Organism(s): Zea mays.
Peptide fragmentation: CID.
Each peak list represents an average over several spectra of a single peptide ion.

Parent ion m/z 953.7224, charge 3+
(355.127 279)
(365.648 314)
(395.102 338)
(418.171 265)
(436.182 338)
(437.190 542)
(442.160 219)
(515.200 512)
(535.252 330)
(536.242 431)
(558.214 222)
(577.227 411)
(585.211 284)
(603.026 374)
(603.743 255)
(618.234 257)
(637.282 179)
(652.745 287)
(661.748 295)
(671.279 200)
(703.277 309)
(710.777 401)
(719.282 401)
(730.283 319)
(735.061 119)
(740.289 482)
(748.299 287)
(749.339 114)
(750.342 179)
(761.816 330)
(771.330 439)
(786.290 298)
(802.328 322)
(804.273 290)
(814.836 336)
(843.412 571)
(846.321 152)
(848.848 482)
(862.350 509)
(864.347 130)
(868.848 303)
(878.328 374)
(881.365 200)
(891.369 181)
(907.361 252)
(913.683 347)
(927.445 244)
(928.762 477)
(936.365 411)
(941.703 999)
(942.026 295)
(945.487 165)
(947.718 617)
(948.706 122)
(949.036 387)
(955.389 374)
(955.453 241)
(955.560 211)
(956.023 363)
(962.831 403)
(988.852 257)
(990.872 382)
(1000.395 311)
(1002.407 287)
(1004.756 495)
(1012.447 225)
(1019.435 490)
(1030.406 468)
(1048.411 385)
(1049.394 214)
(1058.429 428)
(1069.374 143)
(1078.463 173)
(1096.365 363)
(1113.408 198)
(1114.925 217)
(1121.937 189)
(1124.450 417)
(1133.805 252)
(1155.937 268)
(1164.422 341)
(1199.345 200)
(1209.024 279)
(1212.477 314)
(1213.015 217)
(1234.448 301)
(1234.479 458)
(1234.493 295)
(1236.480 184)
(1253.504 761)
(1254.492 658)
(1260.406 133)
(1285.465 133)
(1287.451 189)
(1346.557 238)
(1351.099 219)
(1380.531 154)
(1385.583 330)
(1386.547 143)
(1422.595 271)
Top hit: QSETSSQNGEDASTGQQDEMDVVC(cam)EK
Posterior probability: 0.90
Other contenders: none found
Monoisotopic mass: 2858.1454 Da; Bonds covered: 11 of 25; Order not shown by the fragments: Q1-Q7, G9-E10, S13-T14, D18-M20, D21-V22, C24-K26
Annotation: 418.17 (y3-H2O) | 436.18 (y3) | 515.20 (b5-H2O) | 535.25 (y4) | 618.23 (y10-NH3++) | 710.78 (y12-NH3++) | 719.28 (y12++) | 730.28 (b7-H2O) | 748.30 (b7) | 749.34 (y6) | 848.85 (y15++) | 862.35 (b8) | 947.72 (p-H2O+++) | 990.87 (y18-NH3++) | 1030.41 (b10-H2O) | 1048.41 (b10) | 1124.45 (y9) | 1234.48 (b12) | 1234.49 (y10-H2O) | 1380.53 (y11) | 1422.60 (b14)